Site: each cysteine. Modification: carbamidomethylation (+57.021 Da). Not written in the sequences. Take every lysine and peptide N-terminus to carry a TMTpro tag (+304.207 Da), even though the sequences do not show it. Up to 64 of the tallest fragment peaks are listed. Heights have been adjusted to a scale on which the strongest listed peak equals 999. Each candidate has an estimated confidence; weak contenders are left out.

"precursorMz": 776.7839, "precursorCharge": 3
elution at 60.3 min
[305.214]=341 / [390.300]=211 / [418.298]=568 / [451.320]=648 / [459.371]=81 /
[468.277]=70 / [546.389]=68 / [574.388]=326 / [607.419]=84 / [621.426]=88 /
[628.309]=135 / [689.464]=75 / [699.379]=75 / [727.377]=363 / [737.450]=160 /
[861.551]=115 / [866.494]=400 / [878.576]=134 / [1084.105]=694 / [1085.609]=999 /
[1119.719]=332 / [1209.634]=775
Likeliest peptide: LGVYEVEDQITAVRK - very high, 99%
Mods: only the fixed ones
Formula: C92[13C]14H176N22[15N]4O31
Theoretical neutral mass: 2327.3346 Da
Precursor mass error: -2.0 ppm
Explained intensity: 63%
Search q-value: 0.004
Protein: Prolyl endopeptidase FAP (FAP, Q12884)
Protein's organism: Homo sapiens
Order taken from the database: G2-V3, V6-D8, Q9-I10, T11-V13
Labelled peaks: 451.32 y(1), 607.42 y(2), 878.58 y(5), 1119.72 y(7), 418.30 b(1), 574.39 b(3), 737.45 b(4), 866.49 b(5), 1209.63 b(8), 689.46 y(3)-NH3, 861.55 y(5)-NH3, 390.30 a(1), 546.39 a(3), 305.21 whole tag

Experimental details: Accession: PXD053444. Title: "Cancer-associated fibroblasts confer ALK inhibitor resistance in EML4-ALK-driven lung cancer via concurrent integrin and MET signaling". Sample organism: Homo sapiens. Conditions of this sample: run type: fraction series; extract: whole proteome (no phospho-enrichment); tmt channels: vehicle (DMSO) or ALK inhibitor (AL1), monoculture or coculture with fibroblasts, 4 replicates each; fraction: 16. Digest: trypsin. Measured on Q Exactive.